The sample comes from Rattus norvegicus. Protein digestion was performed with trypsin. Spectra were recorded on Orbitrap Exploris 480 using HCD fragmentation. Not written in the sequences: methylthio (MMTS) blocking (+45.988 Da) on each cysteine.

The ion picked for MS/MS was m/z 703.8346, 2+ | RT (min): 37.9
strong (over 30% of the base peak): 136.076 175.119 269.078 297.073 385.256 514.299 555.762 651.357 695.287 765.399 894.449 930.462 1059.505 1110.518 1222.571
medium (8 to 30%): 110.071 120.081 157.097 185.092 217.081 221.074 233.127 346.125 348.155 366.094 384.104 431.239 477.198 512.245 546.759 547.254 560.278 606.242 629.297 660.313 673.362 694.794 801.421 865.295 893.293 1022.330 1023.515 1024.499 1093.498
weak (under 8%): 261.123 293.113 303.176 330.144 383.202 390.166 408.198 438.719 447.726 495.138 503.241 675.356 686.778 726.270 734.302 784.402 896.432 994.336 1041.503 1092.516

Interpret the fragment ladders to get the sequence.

Precursor at m/z 703.8346 and 2+, hence neutral mass 1405.655 Da.

y series, reading in from the C-terminus, initial value water plus a proton (19.018):
y1 175.119: +156.101 = R
y2 303.176: +128.057 = Q
y3 431.239: +128.063 = Q
y4 560.278: +129.039 = E
y5 673.362: +113.084 = L/I
y6 801.421: +128.059 = Q
y7 930.462: +129.041 = E
y8 1059.505: +129.043 = E
y9 1222.571: +163.066 = Y
MH+ exceeds the last y ion by 184.09, corresponding to a gap that fits P + S (order open)

The b ladder begins at 1.007 (a proton) and is read from the N-terminus:
b2 185.092: +184.085 = a gap that fits P + S (order open)
b3 348.155: +163.063 = Y
b4 477.198: +129.043 = E
b5 606.242: +129.044 = E
b6 734.302: +128.060 = Q

From these steps alone: <184.085>YEEQLEQQR. L = Leu or Ile.

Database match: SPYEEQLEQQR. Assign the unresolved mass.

Gap 184.085 -> SP (184.085)
The whole peptide comes to 1405.647 Da, against 1405.655 measured.

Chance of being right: 99%
Ions assigned: 136.076 = immonium Y, 157.097 = a(2)+, 175.119 = y(1)+, 185.092 = b(2)+, 303.176 = y(2)+, 330.144 = b(3)-H2O+, 348.155 = b(3)+, 390.166 = internal PYE, 431.239 = y(3)+, 477.198 = b(4)+, 560.278 = y(4)+, 606.242 = b(5)+, 660.313 = y(10)++, 673.362 = y(5)+, 734.302 = b(6)+, 784.402 = y(6)-NH3+, 801.421 = y(6)+, 930.462 = y(7)+, 1041.503 = y(8)-H2O+, 1059.505 = y(8)+, 1222.571 = y(9)+
Probable co-eluting peptide: CFSEENHEPLR, 2+, precursor 703.80. Ions: 297.073 = b(2)+, 384.104 = b(3)+, 385.256 = y(3)+, 514.299 = y(4)+, 651.357 = y(5)+, 765.399 = y(6)+, 893.293 = b(7)+, 1022.330 = b(8)+, 1110.518 = y(9)+